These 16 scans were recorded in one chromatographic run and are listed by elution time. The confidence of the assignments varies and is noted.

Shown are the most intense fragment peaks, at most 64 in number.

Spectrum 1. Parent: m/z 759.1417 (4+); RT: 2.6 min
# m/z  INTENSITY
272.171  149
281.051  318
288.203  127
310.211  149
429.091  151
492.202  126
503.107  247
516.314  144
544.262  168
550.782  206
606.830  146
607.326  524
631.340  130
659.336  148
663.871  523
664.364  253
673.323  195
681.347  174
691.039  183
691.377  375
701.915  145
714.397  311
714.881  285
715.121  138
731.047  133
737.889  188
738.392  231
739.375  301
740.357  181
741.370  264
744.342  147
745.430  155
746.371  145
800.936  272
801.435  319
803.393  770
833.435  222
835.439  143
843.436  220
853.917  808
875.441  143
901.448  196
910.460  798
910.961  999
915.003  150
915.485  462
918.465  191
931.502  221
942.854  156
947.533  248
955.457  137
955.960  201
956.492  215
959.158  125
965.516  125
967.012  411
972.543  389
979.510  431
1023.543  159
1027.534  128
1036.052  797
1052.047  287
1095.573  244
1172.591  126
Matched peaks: 803.393 is y14^2 | 853.917 is y15^2 | 910.460 is y16^2 | 967.012 is y17^2 | 1023.543 is y18^2 | 1052.047 is y19^2 | 1095.573 is y20^2 | 744.342 is b8 | 843.436 is b9 | 901.448 is y16-18^2 | 910.961 is y16^2 13C
Possible peptides:
1) SALQN(deam)AASVSGLLLTTEVMICDIPEKEAK at M+1 (70%)
2) SALQ(deam)NAASVSGLLLTTEVMICDIPEKEAK at M+1 (15%)

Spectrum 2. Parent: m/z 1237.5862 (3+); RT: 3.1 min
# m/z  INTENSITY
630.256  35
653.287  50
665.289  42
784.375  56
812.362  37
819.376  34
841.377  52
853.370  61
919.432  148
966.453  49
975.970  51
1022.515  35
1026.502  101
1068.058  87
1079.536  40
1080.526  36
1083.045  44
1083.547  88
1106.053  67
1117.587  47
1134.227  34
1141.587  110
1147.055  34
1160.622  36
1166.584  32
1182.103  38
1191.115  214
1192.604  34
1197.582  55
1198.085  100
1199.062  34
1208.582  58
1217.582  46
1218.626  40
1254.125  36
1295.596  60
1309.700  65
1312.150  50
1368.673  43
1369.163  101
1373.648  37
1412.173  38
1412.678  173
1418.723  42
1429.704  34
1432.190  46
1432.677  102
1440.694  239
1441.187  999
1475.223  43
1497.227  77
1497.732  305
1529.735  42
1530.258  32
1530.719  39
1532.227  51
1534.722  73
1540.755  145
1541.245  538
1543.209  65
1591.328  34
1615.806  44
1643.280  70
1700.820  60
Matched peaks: 653.287 is y5 | 853.370 is y7 | 966.453 is y8 | 1079.536 is y9 | 1208.582 is y10 | 1295.596 is y11 | 841.377 is y14^2 | 919.432 is y16^2 | 975.970 is y17^2 | 1026.502 is y18^2 | 1083.045 is y19^2 | 1198.085 is y21^2 | 1312.150 is y23^2 | 1369.163 is y24^2 | 1412.678 is y25^2 | 1441.187 is y26^2 | 1497.732 is y27^2 | 1541.245 is y28^2 | 1643.280 is y30^2 | 1700.820 is y31^2 | 630.256 is b5 | 1429.704 is b26^2 | 1529.735 is b28^2 | 1432.190 is y26-18^2 | 1432.677 is y26-17^2 | 1532.227 is y28-18^2 | 812.362 is b7-18 | 1083.547 is y19^2 13C
Possible peptides:
1) YFDGFSIGSNDLTQ(deam)LTLGVDRDSEILAESFDER (70%)
2) YFDGFSIGSN(deam)DLTQLTLGVDRDSEILAESFDER (20%)

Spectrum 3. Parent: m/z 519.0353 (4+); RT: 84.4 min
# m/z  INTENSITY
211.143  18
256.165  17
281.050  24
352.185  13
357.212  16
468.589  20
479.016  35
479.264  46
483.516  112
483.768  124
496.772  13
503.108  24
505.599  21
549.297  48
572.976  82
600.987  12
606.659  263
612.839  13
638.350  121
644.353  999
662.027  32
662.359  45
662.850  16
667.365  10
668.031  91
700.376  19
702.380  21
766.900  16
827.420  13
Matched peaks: 702.380 is y12^2 | 468.589 is y12^3 | 766.900 is y13^2 | 549.297 is y14^3 | 572.976 is y15^3 | 606.659 is y16^3 | 644.353 is y17^3 | 483.516 is y17^4 | 668.031 is y18^3 | 256.165 is b3 | 357.212 is b4 | 483.768 is y17^4 13C
Possible peptides:
1) AALTALQ(deam)TESHKLADIVYK (85%)
Modified residues: deamidation on Q7; Calculated mass: 2072.1154 Da; Precursor error: -1.6 ppm; Order taken from the database: T8-K19

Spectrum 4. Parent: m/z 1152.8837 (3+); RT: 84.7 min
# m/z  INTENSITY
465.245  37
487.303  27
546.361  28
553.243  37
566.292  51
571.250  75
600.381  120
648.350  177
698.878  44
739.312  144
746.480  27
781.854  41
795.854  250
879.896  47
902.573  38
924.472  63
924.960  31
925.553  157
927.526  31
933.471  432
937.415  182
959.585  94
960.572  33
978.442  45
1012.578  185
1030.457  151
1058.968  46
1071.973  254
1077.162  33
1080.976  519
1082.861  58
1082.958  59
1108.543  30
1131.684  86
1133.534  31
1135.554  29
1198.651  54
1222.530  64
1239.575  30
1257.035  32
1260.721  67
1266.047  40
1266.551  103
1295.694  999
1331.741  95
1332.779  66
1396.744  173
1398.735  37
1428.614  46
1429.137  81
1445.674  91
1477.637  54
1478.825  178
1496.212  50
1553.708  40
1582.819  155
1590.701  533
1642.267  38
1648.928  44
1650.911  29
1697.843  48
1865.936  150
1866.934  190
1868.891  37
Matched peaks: 487.303 is y4 | 600.381 is y5 | 925.553 is y8 | 1012.578 is y9 | 1198.651 is y11 | 1295.694 is y12 | 648.350 is y12^2 | 1396.744 is y13 | 698.878 is y13^2 | 1582.819 is y14 | 1697.843 is y15 | 1865.936 is y17 | 933.471 is y17^2 | 1445.674 is y27^2 | 1496.212 is y28^2 | 1553.708 is y29^2 | 465.245 is b4 | 566.292 is b5 | 978.442 is b9 | 739.312 is b14^2 | 1590.701 is b15 | 795.854 is b15^2 | 879.896 is b17^2 | 937.415 is b18^2 | 1030.457 is b19^2 | 1080.976 is b20^2 | 1222.530 is b23^2 | 1266.047 is b24^2 | 1428.614 is b27^2 | 924.472 is y17-18^2 | 924.960 is y17-17^2 | 1071.973 is b20-18^2 | 1257.035 is b24-18^2 | 571.250 is int. PADWT | 1266.551 is b24^2 13C | 1866.934 is y17 13C
Possible peptides:
1) VLHDTPEGEGHMCAIPADWTPGESPLDINVVR at M+1 (90%)
Modified residues: none; Calculated mass: 3454.6286 Da; Order taken from the database: V1-H3, P6-E9, G10-A14, P16-A17, G22-E23, P25-D27, N29-R32

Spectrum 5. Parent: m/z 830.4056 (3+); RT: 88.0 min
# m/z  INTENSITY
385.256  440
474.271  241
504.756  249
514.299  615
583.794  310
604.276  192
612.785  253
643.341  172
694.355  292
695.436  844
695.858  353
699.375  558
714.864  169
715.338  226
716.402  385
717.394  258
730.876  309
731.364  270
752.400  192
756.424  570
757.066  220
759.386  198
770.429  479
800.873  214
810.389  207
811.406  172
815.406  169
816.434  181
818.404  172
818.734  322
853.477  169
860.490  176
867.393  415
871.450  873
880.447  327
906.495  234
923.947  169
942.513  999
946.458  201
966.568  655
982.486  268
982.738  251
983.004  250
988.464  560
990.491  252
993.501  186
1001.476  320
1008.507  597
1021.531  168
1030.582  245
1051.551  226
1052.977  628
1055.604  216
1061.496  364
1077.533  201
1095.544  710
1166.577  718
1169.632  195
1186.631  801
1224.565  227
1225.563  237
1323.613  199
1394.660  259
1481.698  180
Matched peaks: 385.256 is y3 | 514.299 is y4 | 643.341 is y5 | 756.424 is y6 | 871.450 is y7 | 1008.507 is y8 | 504.756 is y8^2 | 1095.544 is y9 | 1166.577 is y10 | 583.794 is y10^2 | 714.864 is y12^2 | 715.338 is b6 | 1061.496 is b9 | 1224.565 is b10 | 612.785 is b10^2 | 1323.613 is b11 | 1394.660 is b12 | 1481.698 is b13 | 867.393 is b15^2 | 923.947 is b16^2 | 988.464 is b17^2 | 1052.977 is b18^2 | 990.491 is y8-18 | 1077.533 is y9-18 | 815.406 is y14-17^2 | 604.276 is b10-17^2 | 800.873 is b14-18^2 | 1225.563 is b10 13C
Possible peptides:
1) SNRDLEQFAYVASHDLQ(deam)EPLR (99%)
Modified residues: deamidation on Q17; Calculated mass: 2488.1983 Da; Precursor error: -1.3 ppm; Order taken from the database: S1-E6, Q7-A9, P19-R21

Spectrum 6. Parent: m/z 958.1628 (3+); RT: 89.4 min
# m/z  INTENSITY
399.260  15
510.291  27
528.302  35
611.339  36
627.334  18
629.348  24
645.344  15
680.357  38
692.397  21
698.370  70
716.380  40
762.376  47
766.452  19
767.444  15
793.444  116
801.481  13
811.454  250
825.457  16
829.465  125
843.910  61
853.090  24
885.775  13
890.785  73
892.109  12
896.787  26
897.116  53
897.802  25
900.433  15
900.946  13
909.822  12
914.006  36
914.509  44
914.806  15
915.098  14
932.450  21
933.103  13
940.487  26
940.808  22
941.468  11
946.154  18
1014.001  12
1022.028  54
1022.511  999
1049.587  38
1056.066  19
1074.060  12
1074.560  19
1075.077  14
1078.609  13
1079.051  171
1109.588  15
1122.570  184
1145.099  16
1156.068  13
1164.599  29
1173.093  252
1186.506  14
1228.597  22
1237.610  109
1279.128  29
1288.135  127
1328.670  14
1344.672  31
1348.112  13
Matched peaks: 762.376 is y15^2 | 843.910 is y16^2 | 1022.511 is y19^2 | 1079.051 is y20^2 | 1122.570 is y21^2 | 1173.093 is y22^2 | 1237.610 is y23^2 | 1288.135 is y24^2 | 1344.672 is y25^2 | 896.787 is y25^3 | 399.260 is b4 | 528.302 is b5 | 629.348 is b6 | 716.380 is b7 | 829.465 is b8 | 1014.001 is y19-17^2 | 1228.597 is y23-18^2 | 1279.128 is y24-18^2 | 510.291 is b5-18 | 611.339 is b6-18 | 698.370 is b7-18 | 811.454 is b8-18 | 897.116 is y25^3 13C
Possible peptides:
1) LALTQ(deam)TSIPFIYGNYGDTN(deam)AVASGLKR (50%)
2) LALTQ(deam)TSIPFIYGN(deam)YGDTNAVASGLKR (35%)

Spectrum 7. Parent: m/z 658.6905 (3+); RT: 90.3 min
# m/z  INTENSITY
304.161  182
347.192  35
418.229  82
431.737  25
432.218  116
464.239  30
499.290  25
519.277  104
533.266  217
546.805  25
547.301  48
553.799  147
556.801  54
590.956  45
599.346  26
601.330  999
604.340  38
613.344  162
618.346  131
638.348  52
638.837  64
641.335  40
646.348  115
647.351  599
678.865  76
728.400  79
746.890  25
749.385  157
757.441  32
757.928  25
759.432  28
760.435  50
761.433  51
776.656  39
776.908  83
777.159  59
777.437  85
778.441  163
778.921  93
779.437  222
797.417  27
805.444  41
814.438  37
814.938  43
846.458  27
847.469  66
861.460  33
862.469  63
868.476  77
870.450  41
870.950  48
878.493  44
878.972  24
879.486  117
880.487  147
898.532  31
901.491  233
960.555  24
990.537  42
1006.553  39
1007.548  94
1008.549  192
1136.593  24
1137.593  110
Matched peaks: 347.192 is y3 | 418.229 is y4 | 519.277 is y5 | 618.346 is y6 | 749.385 is y7 | 862.469 is y8 | 431.737 is y8^2 | 553.799 is y10^2 | 901.491 is y16^2 | 601.330 is y16^3 | 868.476 is b8 | 556.801 is b10^2 | 613.344 is b11^2 | 678.865 is b12^2 | 728.400 is b13^2 | 778.921 is b14^2 | 814.438 is b15^2 | 779.437 is y14-18^2 | 604.340 is b11-18^2 | 870.450 is b16-17^2 | 814.938 is b15^2 13C | 870.950 is b16-17^2 13C
Possible peptides:
1) ATPQ(deam)IKDIPFLMVTAEAK (90%)
Modified residues: deamidation on Q4; Calculated mass: 1973.0544 Da; Precursor error: -2.4 ppm; Order taken from the database: A1-T2, P3-I8, P9-F10, E16-K18

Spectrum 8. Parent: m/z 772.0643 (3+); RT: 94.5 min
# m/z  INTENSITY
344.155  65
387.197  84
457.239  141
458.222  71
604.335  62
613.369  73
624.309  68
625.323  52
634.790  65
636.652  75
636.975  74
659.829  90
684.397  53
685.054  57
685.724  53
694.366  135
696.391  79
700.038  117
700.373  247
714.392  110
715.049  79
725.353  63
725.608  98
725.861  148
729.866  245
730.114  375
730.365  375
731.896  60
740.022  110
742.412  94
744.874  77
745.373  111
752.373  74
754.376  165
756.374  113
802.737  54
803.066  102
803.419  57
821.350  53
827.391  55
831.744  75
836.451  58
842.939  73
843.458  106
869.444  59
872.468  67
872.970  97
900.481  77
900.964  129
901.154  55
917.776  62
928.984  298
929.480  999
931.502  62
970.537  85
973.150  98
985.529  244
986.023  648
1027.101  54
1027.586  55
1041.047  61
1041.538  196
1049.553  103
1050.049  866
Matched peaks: 684.397 is y6 | 604.335 is y11^2 | 696.391 is y13^2 | 843.458 is y15^2 | 900.964 is y16^2 | 929.480 is y17^2 | 986.023 is y18^2 | 1050.049 is y19^2 | 700.373 is y19^3 | 344.155 is b3 | 457.239 is b4 | 1041.047 is y19-18^2 | 1041.538 is y19-17^2
Possible peptides:
1) SQQLGDFFALSQ(deam)LGHPVAELR (80%)

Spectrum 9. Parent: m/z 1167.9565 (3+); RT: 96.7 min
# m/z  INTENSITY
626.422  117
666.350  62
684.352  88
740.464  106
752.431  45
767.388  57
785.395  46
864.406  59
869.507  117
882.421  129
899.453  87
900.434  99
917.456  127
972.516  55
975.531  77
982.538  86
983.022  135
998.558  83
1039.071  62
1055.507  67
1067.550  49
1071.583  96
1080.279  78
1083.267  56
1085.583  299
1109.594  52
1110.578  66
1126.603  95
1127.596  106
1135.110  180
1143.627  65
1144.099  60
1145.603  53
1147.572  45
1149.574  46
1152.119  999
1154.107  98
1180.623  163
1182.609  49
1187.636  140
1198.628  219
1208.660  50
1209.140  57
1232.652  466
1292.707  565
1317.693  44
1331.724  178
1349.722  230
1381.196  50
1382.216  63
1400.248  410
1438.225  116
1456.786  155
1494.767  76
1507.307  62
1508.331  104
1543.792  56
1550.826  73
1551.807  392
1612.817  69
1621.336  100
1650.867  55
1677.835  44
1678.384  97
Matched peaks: 626.422 is y6 | 740.464 is y7 | 869.507 is y8 | 998.558 is y9 | 1085.583 is y10 | 1232.652 is y11 | 1331.724 is y12 | 1494.767 is y13 | 1551.807 is y14 | 1650.867 is y15 | 982.538 is y18^2 | 1039.071 is y19^2 | 1152.119 is y21^2 | 1187.636 is y22^2 | 1292.707 is y24^2 | 1349.722 is y25^2 | 1400.248 is y26^2 | 1456.786 is y27^2 | 1507.307 is y28^2 | 1550.826 is y29^2 | 917.456 is b9 | 1127.596 is b11 | 1198.628 is b12 | 975.531 is b19^2 | 1135.110 is b22^2 | 1208.660 is b23^2 | 1381.196 is b26^2 | 1438.225 is b27^2 | 1621.336 is b31^2 | 767.388 is y14-18^2 | 684.352 is b7-18 | 785.395 is b8-18 | 899.453 is b9-18 | 900.434 is b9-17 | 1109.594 is b11-18 | 1110.578 is b11-17 | 1180.623 is b12-18 | 1126.603 is b22-17^2 | 1612.817 is b31-17^2
Possible peptides:
1) IGTESTITNPLAPEIKGQVGYVFSEENPLGVIK at M+1 (99%)
Modified residues: none; Calculated mass: 3499.8450 Da; Order taken from the database: I1-E4, P10-L11, P13-E14, K16-Q18, P28-V31, I32-K33

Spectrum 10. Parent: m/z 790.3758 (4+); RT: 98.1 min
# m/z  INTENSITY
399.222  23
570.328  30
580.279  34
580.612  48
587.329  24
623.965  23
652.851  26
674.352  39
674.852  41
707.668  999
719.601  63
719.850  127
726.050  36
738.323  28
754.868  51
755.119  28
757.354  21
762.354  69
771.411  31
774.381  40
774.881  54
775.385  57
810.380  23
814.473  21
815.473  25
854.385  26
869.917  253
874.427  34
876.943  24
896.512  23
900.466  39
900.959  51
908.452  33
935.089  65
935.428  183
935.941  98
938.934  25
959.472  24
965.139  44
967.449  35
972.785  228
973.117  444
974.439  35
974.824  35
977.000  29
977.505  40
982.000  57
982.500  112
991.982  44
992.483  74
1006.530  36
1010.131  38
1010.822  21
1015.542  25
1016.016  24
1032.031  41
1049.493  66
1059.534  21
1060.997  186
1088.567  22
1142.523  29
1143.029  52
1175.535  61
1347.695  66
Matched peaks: 869.917 is y15^2 | 580.279 is y15^3 | 935.428 is y16^2 | 623.965 is y16^3 | 991.982 is y17^2 | 1049.493 is y18^2 | 1142.523 is y19^2 | 935.089 is y23^3 | 972.785 is y24^3 | 874.427 is b7 | 1175.535 is b9 | 754.868 is y13-18^2 | 580.612 is y15^3 13C | 973.117 is y24^3 13C | 992.483 is y17^2 13C | 1143.029 is y19^2 13C
Possible peptides:
1) IQINEEFWDIMPDDYKDLVTHSTYGK at M+1 (85%)
Modified residues: none; Calculated mass: 3156.4750 Da; Order taken from the database: I1-Q2, N4-F7, P12-K26

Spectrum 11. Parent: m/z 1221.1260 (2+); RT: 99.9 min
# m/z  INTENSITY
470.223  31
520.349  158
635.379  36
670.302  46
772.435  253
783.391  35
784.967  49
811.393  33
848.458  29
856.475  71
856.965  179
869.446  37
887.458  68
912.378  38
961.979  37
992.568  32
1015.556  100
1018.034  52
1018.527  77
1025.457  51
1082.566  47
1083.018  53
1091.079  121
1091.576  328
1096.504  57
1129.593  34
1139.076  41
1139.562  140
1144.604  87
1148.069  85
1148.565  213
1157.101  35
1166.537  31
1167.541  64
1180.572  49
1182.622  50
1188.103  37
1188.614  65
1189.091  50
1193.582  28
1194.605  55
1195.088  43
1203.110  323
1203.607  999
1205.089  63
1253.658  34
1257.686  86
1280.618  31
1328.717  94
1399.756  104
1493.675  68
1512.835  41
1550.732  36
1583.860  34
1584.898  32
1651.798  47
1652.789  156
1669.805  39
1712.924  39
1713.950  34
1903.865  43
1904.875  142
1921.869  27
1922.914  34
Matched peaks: 520.349 is y4 | 635.379 is y5 | 772.435 is y6 | 887.458 is y7 | 1015.556 is y8 | 1144.604 is y9 | 1257.686 is y10 | 1328.717 is y11 | 1399.756 is y12 | 1512.835 is y13 | 1583.860 is y14 | 1712.924 is y15 | 856.965 is y15^2 | 1091.576 is y20^2 | 1157.101 is y21^2 | 1669.805 is b16 | 1921.869 is b18 | 1148.069 is b21^2 | 869.446 is y7-18 | 848.458 is y15-17^2 | 1082.566 is y20-18^2 | 1148.565 is y21-17^2 | 912.378 is b9-17 | 1025.457 is b10-17 | 1096.504 is b11-17 | 1166.537 is b12-18 | 1167.541 is b12-17 | 1280.618 is b13-17 | 1651.798 is b16-18 | 1652.789 is b16-17 | 1903.865 is b18-18 | 1904.875 is b18-17 | 1083.018 is b20-17^2 | 1139.076 is b21-18^2 | 1139.562 is b21-17^2 | 470.223 is int. PGSLD
Possible peptides:
1) QMPGSLDQ(deam)ALAALEKDHDFLLK (95%)
Modified residues: deamidation on Q8; Calculated mass: 2440.2308 Da; Precursor error: +2.7 ppm; Order taken from the database: P3-D7, F19-L21

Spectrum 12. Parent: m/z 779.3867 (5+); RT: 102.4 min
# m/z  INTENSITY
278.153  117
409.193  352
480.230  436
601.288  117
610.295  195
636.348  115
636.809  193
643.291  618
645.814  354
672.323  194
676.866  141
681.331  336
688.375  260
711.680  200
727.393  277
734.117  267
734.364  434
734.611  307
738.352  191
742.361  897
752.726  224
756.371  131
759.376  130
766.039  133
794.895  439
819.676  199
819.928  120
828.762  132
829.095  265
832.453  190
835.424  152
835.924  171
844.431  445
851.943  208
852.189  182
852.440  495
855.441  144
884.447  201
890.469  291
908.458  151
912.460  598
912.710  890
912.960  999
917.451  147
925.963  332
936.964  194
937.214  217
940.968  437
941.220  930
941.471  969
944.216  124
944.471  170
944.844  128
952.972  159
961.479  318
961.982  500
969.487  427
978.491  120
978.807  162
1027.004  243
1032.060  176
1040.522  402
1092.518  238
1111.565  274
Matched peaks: 756.371 is y6 | 676.866 is y12^2 | 727.393 is y13^2 | 832.453 is y15^2 | 636.348 is y17^3 | 752.726 is y20^3 | 828.762 is y22^3 | 852.440 is y23^3 | 409.193 is y3-17 | 829.095 is y22^3 13C
Possible peptides:
1) MNNEESLDKYLADLSFDKDPLTGEIALLTTQHNR at M+1 (60%)

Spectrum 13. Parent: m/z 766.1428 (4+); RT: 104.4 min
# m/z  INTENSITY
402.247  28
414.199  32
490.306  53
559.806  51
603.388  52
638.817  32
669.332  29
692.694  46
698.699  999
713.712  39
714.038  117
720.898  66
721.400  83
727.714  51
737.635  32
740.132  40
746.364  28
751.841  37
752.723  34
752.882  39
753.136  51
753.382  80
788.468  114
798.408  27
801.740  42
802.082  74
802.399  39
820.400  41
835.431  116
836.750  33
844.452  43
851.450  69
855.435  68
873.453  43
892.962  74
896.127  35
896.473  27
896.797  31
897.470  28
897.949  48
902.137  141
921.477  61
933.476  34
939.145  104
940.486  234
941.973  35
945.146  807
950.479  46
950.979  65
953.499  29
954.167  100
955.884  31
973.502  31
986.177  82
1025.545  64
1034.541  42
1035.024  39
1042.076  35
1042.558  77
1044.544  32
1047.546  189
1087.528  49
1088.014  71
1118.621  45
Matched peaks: 490.306 is y4 | 603.388 is y5 | 788.468 is y7 | 720.898 is y12^2 | 892.962 is y15^2 | 950.479 is y16^2 | 752.723 is y19^3 | 801.740 is y20^3 | 835.431 is y21^3 | 902.137 is y23^3 | 945.146 is y24^3 | 638.817 is b11^2 | 1087.528 is b18^2 | 939.145 is b24^3 | 941.973 is y16-17^2 | 751.841 is b13-17^2 | 721.400 is y12^2 13C | 802.082 is y20^3 13C | 950.979 is y16^2 13C
Possible peptides:
1) NIESLTFKDIDNETFDKYVNAIIMVK at M+1 (85%)
2) N(deam)IESLTFKDIDNETFDKYVNAIIMVK (10%)
Modified residues: none; Calculated mass: 3059.5525 Da; Order taken from the database: N1-I2, S4-L5, K8-I10, N12-T14, F15-Y18, N20-A21, I23-M24, V25-K26

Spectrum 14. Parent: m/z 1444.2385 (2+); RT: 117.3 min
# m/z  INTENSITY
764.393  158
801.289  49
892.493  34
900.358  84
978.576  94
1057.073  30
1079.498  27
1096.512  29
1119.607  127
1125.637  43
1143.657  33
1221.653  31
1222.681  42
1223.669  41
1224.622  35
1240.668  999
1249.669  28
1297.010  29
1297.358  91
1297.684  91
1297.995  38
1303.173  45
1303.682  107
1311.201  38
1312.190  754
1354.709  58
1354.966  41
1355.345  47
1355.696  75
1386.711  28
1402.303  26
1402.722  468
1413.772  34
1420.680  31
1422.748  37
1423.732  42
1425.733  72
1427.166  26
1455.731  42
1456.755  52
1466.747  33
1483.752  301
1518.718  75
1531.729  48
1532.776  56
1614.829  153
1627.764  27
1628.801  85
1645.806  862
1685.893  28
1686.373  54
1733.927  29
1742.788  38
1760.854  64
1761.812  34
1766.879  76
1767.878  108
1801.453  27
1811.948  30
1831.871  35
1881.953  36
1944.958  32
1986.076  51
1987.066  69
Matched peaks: 764.393 is y6 | 1119.607 is y9 | 1402.722 is y12 | 1645.806 is y14 | 1831.871 is y16 | 1944.958 is y17 | 1312.190 is y24^2 | 1125.637 is b11 | 1240.668 is b12 | 1354.709 is b13 | 1483.752 is b14 | 1766.879 is b17 | 1303.173 is y24-18^2 | 1303.682 is y24-17^2 | 1767.878 is b17 13C
Possible peptides:
1) FDRGPVAVVLADNEPGELLEAFEELR at M+2 (90%)
Modified residues: none; Calculated mass: 2884.4607 Da; Order taken from the database: F1-D2, R3-V9, P15-E17, L18-E20, A21-R26

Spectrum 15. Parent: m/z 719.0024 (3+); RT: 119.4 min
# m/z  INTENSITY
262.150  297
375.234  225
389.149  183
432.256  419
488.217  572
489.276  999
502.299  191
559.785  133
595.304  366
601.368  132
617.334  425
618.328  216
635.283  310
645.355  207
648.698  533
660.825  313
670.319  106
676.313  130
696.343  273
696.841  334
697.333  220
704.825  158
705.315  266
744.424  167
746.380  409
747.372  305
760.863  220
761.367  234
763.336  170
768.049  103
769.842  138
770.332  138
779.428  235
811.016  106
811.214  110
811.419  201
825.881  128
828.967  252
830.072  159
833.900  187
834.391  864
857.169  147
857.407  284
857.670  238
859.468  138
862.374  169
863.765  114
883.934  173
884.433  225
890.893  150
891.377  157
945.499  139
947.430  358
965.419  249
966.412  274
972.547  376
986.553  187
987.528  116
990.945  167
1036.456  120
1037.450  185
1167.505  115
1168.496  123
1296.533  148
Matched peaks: 262.150 is y2 | 375.234 is y3 | 432.256 is y4 | 489.276 is y5 | 617.334 is y6 | 746.380 is y7 | 859.468 is y8 | 987.528 is y9 | 559.785 is y10^2 | 595.304 is y11^2 | 660.825 is y12^2 | 696.343 is y13^2 | 760.863 is y14^2 | 834.391 is y15^2 | 883.934 is y16^2 | 389.149 is b4 | 488.217 is b5 | 635.283 is b6 | 966.412 is b9 | 1037.450 is b10 | 1168.496 is b11 | 1296.533 is b12 | 825.881 is y15-17^2 | 696.841 is y13^2 13C | 761.367 is y14^2 13C | 884.433 is y16^2 13C
Possible peptides:
1) GAMEVFQ(deam)AMAMQLEQGGLSR (30%)
2) GAMEVFQAMAMQLEQGGLSR at M+1 (25%)
3) GAMEVFQAMAMQ(deam)LEQGGLSR (25%)

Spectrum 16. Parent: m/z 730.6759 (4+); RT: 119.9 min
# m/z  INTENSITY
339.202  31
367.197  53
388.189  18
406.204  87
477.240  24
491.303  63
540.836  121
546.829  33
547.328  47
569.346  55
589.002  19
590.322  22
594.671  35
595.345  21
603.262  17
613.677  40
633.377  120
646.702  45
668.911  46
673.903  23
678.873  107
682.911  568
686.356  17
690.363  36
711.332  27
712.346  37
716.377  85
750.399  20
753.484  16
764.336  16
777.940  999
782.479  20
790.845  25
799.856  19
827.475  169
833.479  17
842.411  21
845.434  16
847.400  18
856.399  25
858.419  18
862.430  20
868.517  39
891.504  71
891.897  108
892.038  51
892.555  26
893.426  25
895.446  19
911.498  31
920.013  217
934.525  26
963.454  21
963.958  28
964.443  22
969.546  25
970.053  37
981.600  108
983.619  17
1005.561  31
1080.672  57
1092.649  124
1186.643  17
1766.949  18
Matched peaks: 678.873 is y12^2 | 777.940 is y14^2 | 827.475 is y15^2 | 891.504 is y16^2 | 594.671 is y16^3 | 920.013 is y17^2 | 613.677 is y17^3 | 969.546 is y18^2 | 646.702 is y18^3 | 753.484 is b7 | 868.517 is b8 | 981.600 is b9 | 491.303 is b9^2 | 1080.672 is b10 | 540.836 is b10^2 | 569.346 is b11^2 | 633.377 is b12^2 | 682.911 is b13^2 | 911.498 is y17-17^2 | 673.903 is b13-18^2 | 339.202 is int. PIQ | 970.053 is y18^2 13C
Possible peptides:
1) VILKDLADIVGQVVVPIQN(deam)VTELKEGK at M+1 (45%)
2) VILKDLADIVGQVVVPIQ(deam)NVTELKEGK at M+1 (10%)

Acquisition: The study develops a proteomic stable isotope probing method that identifies and quantifies 15N incorporation into thousands of proteins from microbial community samples. It was validated with acid mine drainage biofilm standards of known 15N enrichment and then used to follow 15N flow from established into regrowing biofilms over time. These runs are repeat injections of one dynamic SIP sample at the first time point. The sample: organism: acid mine drainage microbial community; material: biofilm; time: time point 0; setting: laboratory bioreactor, 40 °C, aerobic. enzyme=trypsin. Mass spectrometer LTQ Orbitrap Velos, fragmentation CID.